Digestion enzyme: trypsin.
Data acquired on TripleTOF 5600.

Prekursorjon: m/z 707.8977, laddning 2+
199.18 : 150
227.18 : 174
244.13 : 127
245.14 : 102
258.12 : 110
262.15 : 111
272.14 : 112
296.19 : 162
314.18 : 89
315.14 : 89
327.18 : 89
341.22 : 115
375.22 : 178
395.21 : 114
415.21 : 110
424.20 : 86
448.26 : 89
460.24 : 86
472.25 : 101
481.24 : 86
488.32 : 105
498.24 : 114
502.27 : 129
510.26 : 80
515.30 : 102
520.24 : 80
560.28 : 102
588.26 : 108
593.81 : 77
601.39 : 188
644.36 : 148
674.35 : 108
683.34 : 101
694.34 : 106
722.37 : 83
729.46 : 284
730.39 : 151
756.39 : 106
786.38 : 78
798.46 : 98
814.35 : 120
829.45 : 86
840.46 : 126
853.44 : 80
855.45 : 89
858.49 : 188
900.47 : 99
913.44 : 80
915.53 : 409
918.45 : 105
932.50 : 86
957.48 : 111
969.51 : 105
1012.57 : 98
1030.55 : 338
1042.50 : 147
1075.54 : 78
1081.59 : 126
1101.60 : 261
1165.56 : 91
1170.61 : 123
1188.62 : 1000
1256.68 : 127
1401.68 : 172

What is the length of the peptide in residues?
It contains 13 residues.

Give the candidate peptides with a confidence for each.
LLSADGEQLLLSR 0.99

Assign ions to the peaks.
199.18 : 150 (a2)
227.18 : 174 (b2)
244.13 : 127 (n/a)
245.14 : 102 (n/a)
258.12 : 110 (n/a)
262.15 : 111 (y2)
272.14 : 112 (n/a)
296.19 : 162 (n/a)
314.18 : 89 (n/a)
315.14 : 89 (n/a)
327.18 : 89 (n/a)
341.22 : 115 (n/a)
375.22 : 178 (n/a)
395.21 : 114 (n/a)
415.21 : 110 (n/a)
424.20 : 86 (n/a)
448.26 : 89 (n/a)
460.24 : 86 (n/a)
472.25 : 101 (n/a)
481.24 : 86 (n/a)
488.32 : 105 (y4)
498.24 : 114 (n/a)
502.27 : 129 (n/a)
510.26 : 80 (n/a)
515.30 : 102 (n/a)
520.24 : 80 (n/a)
560.28 : 102 (n/a)
588.26 : 108 (n/a)
593.81 : 77 (n/a)
601.39 : 188 (n/a)
644.36 : 148 (n/a)
674.35 : 108 (n/a)
683.34 : 101 (n/a)
694.34 : 106 (n/a)
722.37 : 83 (n/a)
729.46 : 284 (y6)
730.39 : 151 (n/a)
756.39 : 106 (n/a)
786.38 : 78 (n/a)
798.46 : 98 (n/a)
814.35 : 120 (n/a)
829.45 : 86 (n/a)
840.46 : 126 (n/a)
853.44 : 80 (n/a)
855.45 : 89 (n/a)
858.49 : 188 (y7)
900.47 : 99 (n/a)
913.44 : 80 (n/a)
915.53 : 409 (y8)
918.45 : 105 (n/a)
932.50 : 86 (n/a)
957.48 : 111 (n/a)
969.51 : 105 (n/a)
1012.57 : 98 (n/a)
1030.55 : 338 (y9)
1042.50 : 147 (n/a)
1075.54 : 78 (n/a)
1081.59 : 126 (n/a)
1101.60 : 261 (y10)
1165.56 : 91 (n/a)
1170.61 : 123 (y11-18)
1188.62 : 1000 (y11)
1256.68 : 127 (n/a)
1401.68 : 172 (n/a)

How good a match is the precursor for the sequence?
Against the calculated m/z of 707.8986, the error is -1.3 ppm.